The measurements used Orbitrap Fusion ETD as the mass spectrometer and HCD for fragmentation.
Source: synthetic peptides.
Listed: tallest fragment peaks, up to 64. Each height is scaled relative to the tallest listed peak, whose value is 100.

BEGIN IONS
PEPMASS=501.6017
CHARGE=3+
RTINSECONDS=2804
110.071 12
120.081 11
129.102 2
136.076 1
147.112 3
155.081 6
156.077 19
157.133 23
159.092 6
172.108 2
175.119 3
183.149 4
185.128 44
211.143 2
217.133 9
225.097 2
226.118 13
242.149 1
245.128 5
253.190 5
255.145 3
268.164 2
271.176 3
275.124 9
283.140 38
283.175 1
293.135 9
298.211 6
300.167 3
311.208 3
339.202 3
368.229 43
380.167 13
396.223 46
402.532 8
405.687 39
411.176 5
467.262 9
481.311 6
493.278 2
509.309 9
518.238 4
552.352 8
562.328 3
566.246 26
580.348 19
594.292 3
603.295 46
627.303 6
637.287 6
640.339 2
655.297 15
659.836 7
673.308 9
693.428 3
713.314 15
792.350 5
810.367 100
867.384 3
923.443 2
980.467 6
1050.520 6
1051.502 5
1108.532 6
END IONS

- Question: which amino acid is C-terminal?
  The residue is histidine (H).

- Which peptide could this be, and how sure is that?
  1) LALPGAGIPFWSHH, 99%

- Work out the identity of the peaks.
  110.071 is imm. H | 120.081 is imm. F | 155.081 is internal PG | 156.077 is y1 | 157.133 is a2 | 159.092 is imm. W | 183.149 is internal LP-CO | 185.128 is b2 | 211.143 is internal LP | 217.133 is internal PF-CO | 225.097 is internal SH | 226.118 is internal PGA | 242.149 is internal AGI | 245.128 is internal PF | 268.164 is internal LPG | 275.124 is y2-H2O | 283.140 is internal PGAG | 293.135 is y2 | 298.211 is b3 | 339.202 is internal ALPG | 380.167 is y3 | 396.223 is internal PGAGI | 402.532 is y11^3 | 405.687 is y6^2 | 411.176 is internal WSH | 493.278 is internal PGAGIP | 518.238 is internal PFWS | 552.352 is a7 | 562.328 is b7-H2O | 566.246 is y4 | 580.348 is b7 | 594.292 is y11-H2O^2 | 603.295 is y11^2 | 655.297 is internal PFWSH | 659.836 is y12^2 | 693.428 is b8 | 713.314 is y5 | 792.350 is y6-H2O | 810.367 is y6 | 923.443 is y7 | 980.467 is y8 | 1051.502 is y9 | 1108.532 is y10